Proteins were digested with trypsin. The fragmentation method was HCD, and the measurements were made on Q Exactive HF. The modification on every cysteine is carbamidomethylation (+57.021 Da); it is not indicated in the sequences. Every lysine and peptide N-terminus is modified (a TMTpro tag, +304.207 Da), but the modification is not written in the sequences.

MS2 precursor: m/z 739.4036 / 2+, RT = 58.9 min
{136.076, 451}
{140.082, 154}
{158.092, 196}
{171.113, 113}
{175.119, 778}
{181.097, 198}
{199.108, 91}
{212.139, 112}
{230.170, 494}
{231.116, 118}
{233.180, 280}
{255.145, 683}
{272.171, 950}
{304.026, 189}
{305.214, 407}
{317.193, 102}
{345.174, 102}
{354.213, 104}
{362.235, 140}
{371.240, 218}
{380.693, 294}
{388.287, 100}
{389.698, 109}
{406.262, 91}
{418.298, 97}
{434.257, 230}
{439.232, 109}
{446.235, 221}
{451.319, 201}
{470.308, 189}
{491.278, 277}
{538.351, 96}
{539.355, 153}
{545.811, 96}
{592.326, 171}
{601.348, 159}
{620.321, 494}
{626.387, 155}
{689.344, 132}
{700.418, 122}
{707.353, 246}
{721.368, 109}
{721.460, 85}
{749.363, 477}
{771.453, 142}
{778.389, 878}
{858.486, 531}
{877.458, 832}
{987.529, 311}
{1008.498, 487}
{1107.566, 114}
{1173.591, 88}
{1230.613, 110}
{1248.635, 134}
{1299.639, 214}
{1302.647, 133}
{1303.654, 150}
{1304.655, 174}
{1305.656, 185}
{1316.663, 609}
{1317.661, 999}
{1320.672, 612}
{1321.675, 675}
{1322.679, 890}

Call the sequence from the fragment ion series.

Charge 2+ and m/z 739.4036 put the neutral mass of the precursor at 1476.793 Da.

y series, read from the C-terminus, starting from water plus a proton (19.018):
y1 175.119: +156.101 = R
y2 272.171: +97.052 = P
y3 371.240: +99.069 = V
y4 470.308: +99.068 = V
y5 601.348: +131.040 = M
y6 700.418: +99.070 = V
y7 771.453: +71.035 = A
y8 858.486: +87.033 = S
y9 987.529: +129.043 = E
Remainder from the last y ion to MH+: 490.27 = possibly W, or A + D, or E + G, after taking off the terminal +304.21

For the b series, read from the N-terminus and start from a proton (1.007):
b1 362.235: +361.228 = G with the terminal +304.21
b2 491.278: +129.043 = E
b3 620.321: +129.043 = E
b4 707.353: +87.032 = S
b5 778.389: +71.036 = A
b6 877.458: +99.069 = V
b7 1008.498: +131.040 = M
b8 1107.566: +99.068 = V
Difference between MH+ less water and the last b ion: 352.22 = an unresolved gap

The sequence assigned to this spectrum is GEESAVMVVPR, and its computed mass is 1476.793 Da.

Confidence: almost certain
Fragment annotation:
158.092 y1-NH3
171.113 internal AV
175.119 y1
231.116 internal VM
255.145 y2-NH3
272.171 y2
305.214 tag ion
354.213 y3-NH3
362.235 b1
371.240 y3
470.308 y4
491.278 b2
592.326 a3
601.348 y5
620.321 b3
689.344 b4-H2O
700.418 y6
707.353 b4
771.453 y7
778.389 b5
858.486 y8
877.458 b6
987.529 y9
1008.498 b7
1107.566 b8